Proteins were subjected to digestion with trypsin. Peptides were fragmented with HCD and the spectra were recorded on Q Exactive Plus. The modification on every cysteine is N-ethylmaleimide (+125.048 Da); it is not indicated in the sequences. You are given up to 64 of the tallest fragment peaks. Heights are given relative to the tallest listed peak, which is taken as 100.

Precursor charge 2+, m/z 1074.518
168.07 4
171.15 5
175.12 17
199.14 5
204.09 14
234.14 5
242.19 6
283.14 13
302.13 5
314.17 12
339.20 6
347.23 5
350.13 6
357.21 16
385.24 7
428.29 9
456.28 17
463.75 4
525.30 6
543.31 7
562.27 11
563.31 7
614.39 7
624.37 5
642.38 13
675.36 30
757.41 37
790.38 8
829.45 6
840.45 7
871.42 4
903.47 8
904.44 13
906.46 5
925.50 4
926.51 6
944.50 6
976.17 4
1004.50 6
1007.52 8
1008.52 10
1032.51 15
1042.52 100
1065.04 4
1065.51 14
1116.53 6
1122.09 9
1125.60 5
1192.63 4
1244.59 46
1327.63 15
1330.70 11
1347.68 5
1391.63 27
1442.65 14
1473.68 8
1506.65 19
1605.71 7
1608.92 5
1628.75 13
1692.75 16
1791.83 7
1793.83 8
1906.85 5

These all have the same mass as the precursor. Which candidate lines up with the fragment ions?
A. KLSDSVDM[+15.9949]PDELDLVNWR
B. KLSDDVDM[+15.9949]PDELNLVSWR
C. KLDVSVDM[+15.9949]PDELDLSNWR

Choice C, KLDVSVDM[+15.9949]PDELDLSNWR.

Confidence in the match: firm, 98%
Peak identities:
* 175.12 = y1+
* 242.19 = b2+
* 302.13 = int DVS
* 339.20 = b3-H2O+
* 357.21 = b3+
* 428.29 = a4+
* 456.28 = b4+
* 525.30 = b5-H2O+
* 543.31 = b5+
* 562.27 = y4+
* 614.39 = a6+
* 624.37 = b6-H2O+
* 642.38 = b6+
* 675.36 = y5+
* 757.41 = b7+
* 790.38 = y6+
* 840.45 = b8-CH4SO+
* 903.47 = y7+
* 904.44 = b8+
* 1032.51 = y8+
* 1042.52 = p-CH4SO++
* 1065.51 = p-H2O++
* 1116.53 = b10+
* 1244.59 = y10+
* 1327.63 = y11-CH4SO+
* 1391.63 = y11+
* 1442.65 = y12-CH4SO+
* 1473.68 = b13+
* 1506.65 = y12+
* 1605.71 = y13+
* 1628.75 = y14-CH4SO+
* 1692.75 = y14+
* 1791.83 = y15+
* 1906.85 = y16+